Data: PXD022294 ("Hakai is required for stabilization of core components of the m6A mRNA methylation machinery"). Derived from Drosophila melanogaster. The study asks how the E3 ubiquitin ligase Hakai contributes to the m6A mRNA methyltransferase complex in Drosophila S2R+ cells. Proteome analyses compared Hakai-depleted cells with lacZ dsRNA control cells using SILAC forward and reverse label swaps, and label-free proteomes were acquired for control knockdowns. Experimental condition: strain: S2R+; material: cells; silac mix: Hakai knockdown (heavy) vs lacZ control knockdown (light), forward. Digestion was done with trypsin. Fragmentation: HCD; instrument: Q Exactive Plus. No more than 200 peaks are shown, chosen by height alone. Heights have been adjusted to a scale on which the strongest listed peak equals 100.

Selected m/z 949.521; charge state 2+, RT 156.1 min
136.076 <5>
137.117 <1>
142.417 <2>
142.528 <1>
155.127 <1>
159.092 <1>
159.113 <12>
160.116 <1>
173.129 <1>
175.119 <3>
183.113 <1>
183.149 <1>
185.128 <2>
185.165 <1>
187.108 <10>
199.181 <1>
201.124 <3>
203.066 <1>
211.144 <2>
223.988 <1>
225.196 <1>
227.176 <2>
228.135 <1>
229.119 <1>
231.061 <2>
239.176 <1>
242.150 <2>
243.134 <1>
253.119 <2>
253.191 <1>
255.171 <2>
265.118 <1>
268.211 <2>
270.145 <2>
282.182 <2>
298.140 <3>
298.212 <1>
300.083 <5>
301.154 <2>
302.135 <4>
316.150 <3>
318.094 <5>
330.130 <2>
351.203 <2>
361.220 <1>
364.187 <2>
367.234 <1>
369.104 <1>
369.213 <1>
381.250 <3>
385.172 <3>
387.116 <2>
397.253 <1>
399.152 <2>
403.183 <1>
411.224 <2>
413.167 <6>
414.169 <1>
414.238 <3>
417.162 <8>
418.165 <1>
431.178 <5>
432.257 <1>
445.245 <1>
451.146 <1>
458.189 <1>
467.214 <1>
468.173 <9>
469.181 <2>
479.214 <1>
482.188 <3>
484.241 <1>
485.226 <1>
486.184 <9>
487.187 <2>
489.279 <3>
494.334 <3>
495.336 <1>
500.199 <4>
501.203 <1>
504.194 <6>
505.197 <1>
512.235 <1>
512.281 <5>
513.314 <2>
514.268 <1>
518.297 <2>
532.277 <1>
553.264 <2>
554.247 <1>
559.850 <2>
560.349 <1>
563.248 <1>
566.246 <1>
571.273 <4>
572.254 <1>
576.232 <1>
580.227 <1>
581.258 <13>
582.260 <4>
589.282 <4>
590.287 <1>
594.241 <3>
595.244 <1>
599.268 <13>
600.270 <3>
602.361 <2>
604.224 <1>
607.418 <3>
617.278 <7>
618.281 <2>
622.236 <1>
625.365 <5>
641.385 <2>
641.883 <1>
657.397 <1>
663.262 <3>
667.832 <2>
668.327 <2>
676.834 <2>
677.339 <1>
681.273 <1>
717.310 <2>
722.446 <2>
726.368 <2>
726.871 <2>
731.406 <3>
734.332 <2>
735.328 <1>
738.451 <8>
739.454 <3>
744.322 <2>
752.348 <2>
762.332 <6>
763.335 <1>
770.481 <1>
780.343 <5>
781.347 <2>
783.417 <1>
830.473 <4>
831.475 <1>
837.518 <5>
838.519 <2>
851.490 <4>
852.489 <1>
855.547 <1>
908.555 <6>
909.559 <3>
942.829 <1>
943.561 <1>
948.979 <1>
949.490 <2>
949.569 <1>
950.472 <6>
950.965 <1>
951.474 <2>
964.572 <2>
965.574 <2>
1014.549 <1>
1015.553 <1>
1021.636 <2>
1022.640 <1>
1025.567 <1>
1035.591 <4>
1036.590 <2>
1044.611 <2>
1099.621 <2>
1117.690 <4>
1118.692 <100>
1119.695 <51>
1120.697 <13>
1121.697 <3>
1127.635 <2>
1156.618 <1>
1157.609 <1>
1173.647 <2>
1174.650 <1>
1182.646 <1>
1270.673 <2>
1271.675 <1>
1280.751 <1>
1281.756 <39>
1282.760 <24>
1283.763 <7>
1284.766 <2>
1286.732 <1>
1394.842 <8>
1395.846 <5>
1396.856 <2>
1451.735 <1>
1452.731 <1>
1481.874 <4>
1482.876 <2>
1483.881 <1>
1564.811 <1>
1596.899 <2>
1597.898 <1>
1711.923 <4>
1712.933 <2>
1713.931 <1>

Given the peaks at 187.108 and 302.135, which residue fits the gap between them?
They sit 115.027 apart, and that matches aspartate (D) (residue mass 115.027).

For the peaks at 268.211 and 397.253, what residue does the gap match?
Spacing 129.042 -> glutamate (E), residue mass 129.043.

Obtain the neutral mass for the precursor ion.
1897.027 Da, from (m/z − 1.00728) × 2.

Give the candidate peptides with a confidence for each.
* SVDDSLYPIAVLIDELK(+8), 99%

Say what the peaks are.
136.076: imm. Y
137.117: y1-H2O
155.127: y1
159.113: a2
160.116: a2 isotope
173.129: internal SL-CO
183.113: internal SL-H2O
183.149: internal PI-CO
185.128: internal IA
187.108: b2
199.181: internal LI-CO
201.124: internal SL
203.066: internal DS
211.144: internal PI
227.176: internal LI
229.119: internal ID
231.061: internal DD
243.134: internal EL
268.211: y2
282.182: internal PIA
298.140: internal DSL-H2O
300.083: internal DDS-H2O
302.135: b3
316.150: internal DSL
318.094: internal DDS
330.130: internal VDD
364.187: internal SLY
381.250: internal PIAV
397.253: y3
399.152: b4-H2O
417.162: b4
418.165: b4 isotope
431.178: internal DDSL
445.245: internal YPIA
479.214: internal DSLY
486.184: b5-H2O
487.187: b5-H2O isotope
494.334: internal PIAVL
495.336: internal PIAVL isotope
504.194: b5
505.197: b5 isotope
512.281: y4
559.850: y10++
560.349: y10++ isotope
589.282: a6
590.287: a6 isotope
599.268: b6-H2O
600.270: b6-H2O isotope
607.418: internal PIAVLI
617.278: b6
618.281: b6 isotope
625.365: y5
641.385: y11++
641.883: y11++ isotope
738.451: y6
739.454: y6 isotope
752.348: a7
762.332: b7-H2O
763.335: b7-H2O isotope
780.343: b7
781.347: b7 isotope
837.518: y7
838.519: y7 isotope
908.555: y8
909.559: y8 isotope
1021.636: y9
1022.640: y9 isotope
1118.692: y10
1119.695: y10 isotope
1120.697: y10 2nd isotope
1121.697: y10 3rd isotope
1281.756: y11
1282.760: y11 isotope
1283.763: y11 2nd isotope
1284.766: y11 3rd isotope
1394.842: y12
1395.846: y12 isotope
1396.856: y12 2nd isotope
1481.874: y13
1482.876: y13 isotope
1483.881: y13 2nd isotope
1596.899: y14
1597.898: y14 isotope
1711.923: y15
1712.933: y15 isotope
1713.931: y15 2nd isotope

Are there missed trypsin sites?
No, none.

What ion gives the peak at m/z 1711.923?
What appears at m/z 1711.923 is y15, namely the last 15 residues (DDSLYPIAVLIDELK), charge 1+.

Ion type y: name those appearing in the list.
y1, y2, y3, y4, y5, y6, y7, y8, y9, y10, y11, y12, y13, y14 and y15.

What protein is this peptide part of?
Serine/threonine-protein phosphatase PP2A 65 kDa regulatory subunit (Pp2A-29B, P36179), residues 7 to 23.